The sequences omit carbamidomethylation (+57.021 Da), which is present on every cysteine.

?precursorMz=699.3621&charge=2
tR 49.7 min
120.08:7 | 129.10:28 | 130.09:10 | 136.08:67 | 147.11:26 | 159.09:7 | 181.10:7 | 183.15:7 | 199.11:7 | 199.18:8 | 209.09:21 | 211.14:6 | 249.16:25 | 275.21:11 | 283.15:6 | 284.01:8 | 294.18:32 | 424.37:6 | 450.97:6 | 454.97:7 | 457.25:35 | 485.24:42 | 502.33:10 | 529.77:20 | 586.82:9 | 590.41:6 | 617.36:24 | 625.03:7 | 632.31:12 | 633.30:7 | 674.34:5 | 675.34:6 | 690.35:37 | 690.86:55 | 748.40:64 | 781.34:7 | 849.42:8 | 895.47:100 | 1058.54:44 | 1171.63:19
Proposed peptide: EPLYFMDNLKK (confidence 0.99)
Molecular formula: C65H100N14O18S
Precursor error: +2.6 ppm
Source protein: Long-chain fatty acid transport protein 6 (SLC27A6, Q9Y2P4)
Protein positions: 589-599
Observed mass: 1396.710 Da
Order not shown by the fragments: E1-P2, N8-L9
Assigned peaks:
- 147.11: y1
- 275.21: y2
- 502.33: y4
- 617.36: y5
- 748.40: y6
- 895.47: y7
- 1058.54: y8
- 529.77: y8++
- 1171.63: y9
- 129.10: y1-H2O
- 130.09: y1-NH3
- 209.09: b2-H2O
- 485.24: b4-H2O
- 632.31: b5-H2O
- 199.11: a2
- 690.35: parent-H2O++
- 690.86: parent-NH3++
- 183.15: internal PL-CO
- 211.14: internal PL
- 120.08: F immonium
- 136.08: Y immonium

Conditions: The sample analysed here came from Homo sapiens. Fragmentation type: HCD.